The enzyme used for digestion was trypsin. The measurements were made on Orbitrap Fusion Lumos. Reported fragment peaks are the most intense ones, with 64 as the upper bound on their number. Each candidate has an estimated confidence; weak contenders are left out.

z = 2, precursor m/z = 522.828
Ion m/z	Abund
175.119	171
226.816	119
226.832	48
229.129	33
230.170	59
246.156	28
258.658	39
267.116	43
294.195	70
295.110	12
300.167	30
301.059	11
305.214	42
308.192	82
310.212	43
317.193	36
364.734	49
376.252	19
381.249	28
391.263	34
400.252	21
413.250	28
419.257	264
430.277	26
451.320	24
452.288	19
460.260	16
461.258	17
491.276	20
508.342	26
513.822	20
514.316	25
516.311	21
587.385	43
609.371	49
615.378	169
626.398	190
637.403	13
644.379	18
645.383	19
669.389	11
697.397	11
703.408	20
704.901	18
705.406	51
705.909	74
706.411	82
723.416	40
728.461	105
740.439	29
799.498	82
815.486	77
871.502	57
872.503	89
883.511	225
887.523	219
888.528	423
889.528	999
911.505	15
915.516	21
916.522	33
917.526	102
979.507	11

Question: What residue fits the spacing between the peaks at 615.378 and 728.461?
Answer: Peak-to-peak difference 113.083; matches leucine or isoleucine (L/I), residue mass 113.084.

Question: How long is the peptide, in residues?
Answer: Its length is 7 residues.

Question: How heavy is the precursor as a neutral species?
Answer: By the relation M = (m/z − 1.00728) × 2, M is 1043.641 Da.

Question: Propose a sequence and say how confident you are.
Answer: (+304.21)-NPVLAAR (prob. 0.99)

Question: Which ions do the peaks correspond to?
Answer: y1 at 175.119; y2-NH3 at 229.129; y2 at 246.156; y3-NH3 at 300.167; tag ion at 305.214; int(PVL) at 310.212; y3 at 317.193; int(PVLA) at 381.249; a1 at 391.263; y4-NH3 at 413.250; b1 at 419.257; y4 at 430.277; int(PVLAA) at 452.288; prec-H2O++ at 513.822; prec-NH3++ at 514.316; b2 at 516.311; a3 at 587.385; y6-NH3 at 609.371; b3 at 615.378; y6 at 626.398; b4 at 728.461; b5 at 799.498